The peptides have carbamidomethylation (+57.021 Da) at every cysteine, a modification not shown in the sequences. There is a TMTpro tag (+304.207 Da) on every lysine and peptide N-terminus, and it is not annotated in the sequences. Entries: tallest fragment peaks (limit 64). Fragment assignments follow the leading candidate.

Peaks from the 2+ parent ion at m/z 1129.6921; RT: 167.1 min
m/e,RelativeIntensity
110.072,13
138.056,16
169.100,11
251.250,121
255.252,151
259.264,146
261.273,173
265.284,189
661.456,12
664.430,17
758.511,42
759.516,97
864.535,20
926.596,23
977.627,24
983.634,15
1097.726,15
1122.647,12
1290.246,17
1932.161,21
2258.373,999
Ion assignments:
661.456	y3
758.511	y4
926.596	y6
983.634	y7
664.430	b3
2258.373	p
Top hit: LFVEALGQIGPAPPLK
ID confidence: 0.90
PTMs: only the fixed ones | Molecular formula: C95[13C]14H178N20[15N]4O26 | Calculated mass: 2257.3695 Da | Precursor mass error: +0.1 ppm | Share of listed intensity explained: 52% | Cleavages seen: 5 of 15 | Neutral mass: 2257.370 Da | Stretches of unproven order: L1-V3, E4-I9, P11-A12, P14-K16

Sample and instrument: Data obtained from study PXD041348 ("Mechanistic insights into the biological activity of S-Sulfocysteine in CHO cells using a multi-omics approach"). Source species: Cricetulus griseus. Recorded for this sample: run type: fraction series; strain: CHO-K1 GS; material: cells; extract: tryptic peptides, high pH reversed-phase fraction; fraction: fraction 4. The digestion used trypsin. Tandem mass spectra were obtained on timsTOF Pro.